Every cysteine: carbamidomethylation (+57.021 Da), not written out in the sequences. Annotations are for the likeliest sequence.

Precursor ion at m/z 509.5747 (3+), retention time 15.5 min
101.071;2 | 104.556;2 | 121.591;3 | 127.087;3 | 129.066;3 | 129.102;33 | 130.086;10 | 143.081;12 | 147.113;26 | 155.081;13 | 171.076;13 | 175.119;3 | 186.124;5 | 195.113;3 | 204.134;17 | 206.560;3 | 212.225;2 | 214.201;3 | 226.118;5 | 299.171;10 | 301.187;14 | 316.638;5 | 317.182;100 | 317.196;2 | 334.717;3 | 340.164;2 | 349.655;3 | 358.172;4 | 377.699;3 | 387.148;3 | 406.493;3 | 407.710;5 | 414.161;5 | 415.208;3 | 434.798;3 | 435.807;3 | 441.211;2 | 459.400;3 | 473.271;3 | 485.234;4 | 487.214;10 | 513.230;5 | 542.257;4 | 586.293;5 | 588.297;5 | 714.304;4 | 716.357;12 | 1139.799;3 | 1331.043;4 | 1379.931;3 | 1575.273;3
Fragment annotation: {"101.071": "internal GA-28", "127.087": "internal GP-28", "129.066": "internal GA", "129.102": "y1-18", "130.086": "y1-17", "147.113": "y1", "155.081": "internal GP", "171.076": "b4-17^2", "186.124": "y2-18", "204.134": "y2", "226.118": "internal PGA", "299.171": "y3-18", "317.182": "y3", "340.164": "b4-18", "358.172": "b4", "473.271": "y5", "487.214": "b5", "588.297": "y6", "714.304": "b8", "716.357": "y8"}
Top candidate: GDKGEP[+15.9949]GGPGADGVP[+15.9949]GK (0.50); else GDKGEPGGP[+15.9949]GADGVP[+15.9949]GK (0.25); else something unlisted (0.25)
Too few site-determining ions to place the modification firmly.

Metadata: The biological material was derived from Homo sapiens. Sample details: material: Dupuytren's cord explant tissue; clinical group: Dupuytren's disease. Digestion: trypsin. Instrument for these spectra: Q Exactive.